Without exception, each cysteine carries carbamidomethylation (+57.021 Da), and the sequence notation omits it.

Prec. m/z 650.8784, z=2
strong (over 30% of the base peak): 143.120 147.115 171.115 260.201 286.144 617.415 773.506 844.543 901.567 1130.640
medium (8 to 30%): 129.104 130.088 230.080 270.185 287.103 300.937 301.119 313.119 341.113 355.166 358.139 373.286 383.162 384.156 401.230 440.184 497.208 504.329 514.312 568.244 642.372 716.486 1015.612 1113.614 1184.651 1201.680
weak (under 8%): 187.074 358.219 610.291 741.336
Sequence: VADNGAGVLMIIK (prob. 0.99)
PTMs: none | Chemical formula: C57H101N15O17S | Calculated mass: 1299.7221 Da | Precursor mass error: +15.5 ppm | Bond coverage: 12 of 12 | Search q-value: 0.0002 | Observed mass: 1299.742 Da
Peak labels: a2 at 143.120, y7 at 773.506, b2 at 171.115, y9 at 901.567, y11 at 1130.640, y5 at 617.415, y2 at 260.201, y1 at 147.115, y8 at 844.543, b3 at 286.144, y4 at 504.329, y10 at 1015.612, y3 at 373.286, b5-NH3 at 440.184, y12 at 1201.680, y1-H2O at 129.104, y11-NH3 at 1113.614, int(DN) at 230.080, y6 at 716.486, int(DNG) at 287.103, y1-NH3 at 130.088, int(GVLM) at 401.230, y12-NH3 at 1184.651, b7-NH3 at 568.244, int(ADNG) at 358.139, b4-NH3 at 383.162, int(ADN) at 301.119, int(GVL) at 270.185, int(AD) at 187.074, int(LMI) at 358.219

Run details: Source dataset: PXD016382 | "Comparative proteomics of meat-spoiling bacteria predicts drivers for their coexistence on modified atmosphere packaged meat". Sample conditions: material: bacterial cells; medium: meat simulation medium; time: exponential growth phase. Proteins were cut into peptides with trypsin. Spectra were acquired by HCD fragmentation; the instrument was Q Exactive HF-X.